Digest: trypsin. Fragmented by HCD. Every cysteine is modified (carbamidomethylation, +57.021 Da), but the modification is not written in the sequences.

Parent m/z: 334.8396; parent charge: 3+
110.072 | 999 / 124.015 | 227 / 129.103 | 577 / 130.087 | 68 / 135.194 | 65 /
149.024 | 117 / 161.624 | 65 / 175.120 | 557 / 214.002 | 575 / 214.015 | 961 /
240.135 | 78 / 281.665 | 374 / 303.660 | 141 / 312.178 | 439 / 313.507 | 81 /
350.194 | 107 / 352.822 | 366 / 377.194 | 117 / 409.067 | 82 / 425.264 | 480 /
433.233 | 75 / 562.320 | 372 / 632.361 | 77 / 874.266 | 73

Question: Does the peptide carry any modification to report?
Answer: Yes, this peptide has oxidation on M1.

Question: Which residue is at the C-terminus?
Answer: Arginine (R).

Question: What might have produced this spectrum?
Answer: M[Oxidation]GVHHLHR, probability 99%

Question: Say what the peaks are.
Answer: 175.120: y1, 312.178: y2, 425.264: y3, 562.320: y4, 281.665: y4^2, 350.194: y5^2, 240.135: b3-CH4SO, 377.194: b4-CH4SO, 313.507: prec-CH4SO^3, 110.072: immonium H

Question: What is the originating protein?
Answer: Tight junction-associated protein 1 (TJAP1, Q5JTD0, Homo sapiens), residues 535 to 542 (shared; other genes: 1).

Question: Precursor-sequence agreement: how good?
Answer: Compared with the calculated m/z (334.8399), the error amounts to -0.8 ppm.

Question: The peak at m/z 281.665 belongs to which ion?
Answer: The annotation at m/z 281.665 is y4^2, which stands for the last 4 residues (HLHR), charge 2+.

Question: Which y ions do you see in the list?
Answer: y1, y2, y3, y4 and y5.